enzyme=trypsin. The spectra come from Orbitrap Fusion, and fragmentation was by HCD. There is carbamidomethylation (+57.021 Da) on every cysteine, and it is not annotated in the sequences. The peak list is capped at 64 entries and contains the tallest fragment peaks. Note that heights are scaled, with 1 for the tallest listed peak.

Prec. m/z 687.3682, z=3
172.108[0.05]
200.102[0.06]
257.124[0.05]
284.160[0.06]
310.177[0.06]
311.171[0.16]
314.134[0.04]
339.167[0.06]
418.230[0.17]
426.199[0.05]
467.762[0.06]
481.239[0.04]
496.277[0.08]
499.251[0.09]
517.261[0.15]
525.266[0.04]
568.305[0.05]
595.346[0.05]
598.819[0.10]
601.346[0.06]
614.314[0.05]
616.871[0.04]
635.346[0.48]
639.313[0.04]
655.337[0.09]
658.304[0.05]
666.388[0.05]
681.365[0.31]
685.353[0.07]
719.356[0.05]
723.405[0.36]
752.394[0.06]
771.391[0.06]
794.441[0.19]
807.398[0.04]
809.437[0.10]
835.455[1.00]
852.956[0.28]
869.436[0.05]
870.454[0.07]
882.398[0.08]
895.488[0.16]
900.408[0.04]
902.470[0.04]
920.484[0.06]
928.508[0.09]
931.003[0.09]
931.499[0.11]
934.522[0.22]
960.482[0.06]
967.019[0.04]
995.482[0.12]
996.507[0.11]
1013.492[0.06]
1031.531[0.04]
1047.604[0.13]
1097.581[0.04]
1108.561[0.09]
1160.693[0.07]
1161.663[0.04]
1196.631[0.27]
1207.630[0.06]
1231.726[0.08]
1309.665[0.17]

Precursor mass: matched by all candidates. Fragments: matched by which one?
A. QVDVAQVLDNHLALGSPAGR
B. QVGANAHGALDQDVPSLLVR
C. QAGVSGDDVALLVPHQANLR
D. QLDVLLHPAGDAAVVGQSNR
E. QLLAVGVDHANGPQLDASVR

Selected: C, QAGVSGDDVALLVPHQANLR. The counts of b and y ions that match are 1 for A, 1 for B, 16 for C, 0 for D and 0 for E.

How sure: confident
Assignments: 172.11 = a2, 200.10 = b2, 257.12 = b3, 339.17 = b4-NH3, 418.23 = y7^2, 426.20 = b5-NH3, 467.76 = y8^2, 601.35 = y5, 681.37 = parent-H2O^3, 723.41 = y13^2, 809.44 = y15^2, 835.46 = y7, 852.96 = y16^2, 882.40 = b10-H2O, 900.41 = b10, 931.00 = y18^2, 931.50 = y18^2 iso1, 934.52 = y8, 995.48 = b11-H2O, 1013.49 = b11, 1047.60 = y9, 1108.56 = b12-H2O, 1160.69 = y10, 1207.63 = b13-H2O, 1231.73 = y11